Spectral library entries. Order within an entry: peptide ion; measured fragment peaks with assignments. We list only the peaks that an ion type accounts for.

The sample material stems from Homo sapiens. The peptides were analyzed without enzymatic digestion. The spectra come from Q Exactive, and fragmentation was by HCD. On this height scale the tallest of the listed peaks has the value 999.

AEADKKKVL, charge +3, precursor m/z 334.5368
72.081	490	V immonium
84.045	269	E-H2O immonium
84.081	408	K-NH3 immonium
86.097	999	L/I immonium
102.055	280	E immonium
132.102	255	y1+
173.092	543	a2+
201.087	299	b2+
299.719	124	y5-NH3++
308.231	297	y5++
401.263	509	y7++
456.780	365	y8-H2O++
465.785	267	y8++
Reliability: 98%